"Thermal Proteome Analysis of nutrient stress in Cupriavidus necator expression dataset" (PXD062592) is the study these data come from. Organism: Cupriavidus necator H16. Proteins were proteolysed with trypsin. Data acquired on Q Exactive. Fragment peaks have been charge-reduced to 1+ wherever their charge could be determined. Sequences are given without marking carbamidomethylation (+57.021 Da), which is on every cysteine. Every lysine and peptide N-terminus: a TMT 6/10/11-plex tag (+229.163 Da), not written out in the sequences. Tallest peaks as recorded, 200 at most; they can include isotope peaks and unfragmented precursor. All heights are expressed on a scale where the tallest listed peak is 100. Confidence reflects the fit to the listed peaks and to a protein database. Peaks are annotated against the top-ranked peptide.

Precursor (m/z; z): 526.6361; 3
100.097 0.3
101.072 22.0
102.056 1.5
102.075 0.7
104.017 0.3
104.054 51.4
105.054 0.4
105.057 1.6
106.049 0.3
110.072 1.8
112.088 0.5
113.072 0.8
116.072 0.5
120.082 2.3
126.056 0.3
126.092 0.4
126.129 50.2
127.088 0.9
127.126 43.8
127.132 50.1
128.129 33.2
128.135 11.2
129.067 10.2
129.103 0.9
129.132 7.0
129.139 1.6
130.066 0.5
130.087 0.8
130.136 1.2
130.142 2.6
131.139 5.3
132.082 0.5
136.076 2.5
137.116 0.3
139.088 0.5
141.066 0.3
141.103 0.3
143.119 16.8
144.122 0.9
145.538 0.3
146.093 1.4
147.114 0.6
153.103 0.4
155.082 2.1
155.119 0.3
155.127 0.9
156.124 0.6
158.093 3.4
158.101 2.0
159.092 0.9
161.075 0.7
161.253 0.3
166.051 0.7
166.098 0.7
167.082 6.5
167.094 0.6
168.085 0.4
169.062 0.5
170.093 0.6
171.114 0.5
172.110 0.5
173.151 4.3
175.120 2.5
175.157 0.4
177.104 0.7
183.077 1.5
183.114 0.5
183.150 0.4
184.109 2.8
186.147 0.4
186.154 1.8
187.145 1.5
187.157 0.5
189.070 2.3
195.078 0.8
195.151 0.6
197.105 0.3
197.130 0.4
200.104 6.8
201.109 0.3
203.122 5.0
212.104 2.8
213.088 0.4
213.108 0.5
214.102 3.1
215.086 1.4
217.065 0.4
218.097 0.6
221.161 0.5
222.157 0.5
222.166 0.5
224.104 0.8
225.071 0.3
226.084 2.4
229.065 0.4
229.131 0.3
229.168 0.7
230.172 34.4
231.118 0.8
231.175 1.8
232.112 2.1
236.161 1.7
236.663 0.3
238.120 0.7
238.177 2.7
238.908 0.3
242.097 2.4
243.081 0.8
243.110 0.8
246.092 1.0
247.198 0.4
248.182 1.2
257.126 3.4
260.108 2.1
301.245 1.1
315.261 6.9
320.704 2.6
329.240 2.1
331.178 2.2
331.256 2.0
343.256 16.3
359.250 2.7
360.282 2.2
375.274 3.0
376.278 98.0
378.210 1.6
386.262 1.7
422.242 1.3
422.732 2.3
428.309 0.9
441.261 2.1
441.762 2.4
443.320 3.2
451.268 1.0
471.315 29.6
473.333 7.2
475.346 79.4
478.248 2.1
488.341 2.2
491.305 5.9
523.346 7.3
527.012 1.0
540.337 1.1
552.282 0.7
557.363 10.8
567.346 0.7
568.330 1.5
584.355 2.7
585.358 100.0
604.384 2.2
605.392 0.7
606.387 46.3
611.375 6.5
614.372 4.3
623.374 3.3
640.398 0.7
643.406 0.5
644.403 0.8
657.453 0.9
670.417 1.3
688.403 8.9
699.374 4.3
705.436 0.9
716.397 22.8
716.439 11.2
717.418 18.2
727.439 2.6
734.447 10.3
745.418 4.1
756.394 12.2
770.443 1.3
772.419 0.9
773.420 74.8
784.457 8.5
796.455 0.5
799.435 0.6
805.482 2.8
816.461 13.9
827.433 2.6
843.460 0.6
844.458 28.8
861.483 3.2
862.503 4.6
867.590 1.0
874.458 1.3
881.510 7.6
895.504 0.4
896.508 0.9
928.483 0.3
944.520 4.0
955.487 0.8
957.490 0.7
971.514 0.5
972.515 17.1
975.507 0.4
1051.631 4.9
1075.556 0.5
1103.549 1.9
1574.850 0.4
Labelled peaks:
y1 +K 376.278
y2 +V 475.346
y2^2 238.177
y3 +M 606.387
y4 +Q 734.447
y5 +A 805.482
y6 +G 862.503
b1 +L 343.256
b2 +Q 471.315
b3 +N 585.358
b4 +M 716.397
b5 +G 773.420
b6 +A 844.458
b7 +Q 972.515
b8 +M 1103.549
y1-17 359.250
y4-18 716.439
y4-17 717.418
b3-18 567.346
b3-17 568.330
b4-17 699.374
b5-17 756.394
b6-17 827.433
b7-17 955.487
a1 315.261
a2 443.320
a3 557.363
a4 688.403
a6 816.461
a7 944.520
internal GA 129.067
internal MG-28 161.075
internal AQ-28 172.110
internal MG 189.070
internal AQ 200.104
internal MV-28 203.122
internal NM-28 218.097
internal MV 231.118
internal QM-28 232.112
internal QN 243.110
internal NM 246.092
internal GAQ 257.126
internal QM 260.108
imm. Q 101.072
imm. M 104.054
intact tag 230.172
tag reporter 126.129
tag reporter 127.126
tag reporter 127.132
tag reporter 128.129
tag reporter 128.135
tag reporter 129.132
tag reporter 129.139
tag reporter 130.136
tag reporter 130.142
tag reporter 131.139
imm. Q M+1 102.075
imm. M M+1 105.057
internal AQ M+1 201.109
intact tag M+1 231.175
Proposed peptide: LQNMGAQMVK [confident, 99%]
Elemental formula: C62[13C]8H122N16[15N]2O18S2
Calculated mass: 1576.8835 Da
Mass error: +1.9 ppm
Explained intensity: 82%
From protein: Chaperonin GroEL (groEL, Q0KDR7)
Protein positions: 66-75
Observed mass: 1576.886 Da
Order not shown by the fragments: none